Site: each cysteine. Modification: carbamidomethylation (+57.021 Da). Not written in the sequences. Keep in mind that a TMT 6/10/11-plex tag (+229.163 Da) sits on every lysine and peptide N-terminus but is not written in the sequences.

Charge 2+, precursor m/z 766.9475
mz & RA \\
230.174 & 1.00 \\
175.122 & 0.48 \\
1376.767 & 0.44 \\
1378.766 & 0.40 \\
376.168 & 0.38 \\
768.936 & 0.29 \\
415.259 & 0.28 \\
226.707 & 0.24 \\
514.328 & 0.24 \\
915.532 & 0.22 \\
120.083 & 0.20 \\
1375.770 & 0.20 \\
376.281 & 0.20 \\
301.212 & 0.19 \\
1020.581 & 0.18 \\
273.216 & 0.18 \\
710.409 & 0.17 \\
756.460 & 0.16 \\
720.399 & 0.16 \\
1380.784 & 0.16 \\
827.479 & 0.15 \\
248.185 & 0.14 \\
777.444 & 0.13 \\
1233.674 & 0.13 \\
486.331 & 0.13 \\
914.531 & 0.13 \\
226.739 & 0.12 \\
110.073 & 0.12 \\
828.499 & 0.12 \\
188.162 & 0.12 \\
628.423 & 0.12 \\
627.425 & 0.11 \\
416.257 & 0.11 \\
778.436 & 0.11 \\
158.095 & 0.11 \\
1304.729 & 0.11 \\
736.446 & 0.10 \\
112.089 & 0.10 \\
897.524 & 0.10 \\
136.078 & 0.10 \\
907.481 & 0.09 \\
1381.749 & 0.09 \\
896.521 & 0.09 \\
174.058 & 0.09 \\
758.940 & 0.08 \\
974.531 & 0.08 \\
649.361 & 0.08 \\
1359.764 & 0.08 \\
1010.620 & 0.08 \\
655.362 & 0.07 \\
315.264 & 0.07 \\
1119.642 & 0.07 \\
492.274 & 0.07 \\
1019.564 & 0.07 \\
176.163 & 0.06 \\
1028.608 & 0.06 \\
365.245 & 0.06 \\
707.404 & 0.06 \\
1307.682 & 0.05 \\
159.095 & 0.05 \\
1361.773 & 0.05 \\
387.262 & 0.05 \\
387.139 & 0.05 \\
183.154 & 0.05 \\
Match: ANVLEASILW(+31.99)R
Estimated confidence: 90%
PTMs: dioxidation on W10 | Molecular formula: C66[13C]4H114N17[15N]O20 | Share of listed intensity explained: 43% | Bond coverage: 7 of 10 | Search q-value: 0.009 | Precursor neutral mass: 1531.880 Da | Order not fixed by the main ion series: A6-S7, I8-W10
Fragment assignments: {"y1": 175.12, "y6": 777.44, "y8": 1019.56, "b1": 301.21, "b2": 415.26, "b3": 514.33, "b4": 627.43, "b5": 756.46, "b7": 914.53, "y1-NH3": 158.10, "y2-NH3": 376.17, "b7-H2O": 896.52, "a1": 273.22, "a2": 387.26, "a3": 486.33, "R-NH3 immonium": 112.09, "W immonium": 159.10, "cleaved tag": 230.17, "b2 iso1": 416.26, "y6 iso1": 778.44, "b7-H2O iso1": 897.52}

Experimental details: Material from Arabidopsis thaliana was analysed. The sample: material: whole seedlings. Digestion was done with trypsin. Recorded with HCD fragmentation (instrument: Q Exactive).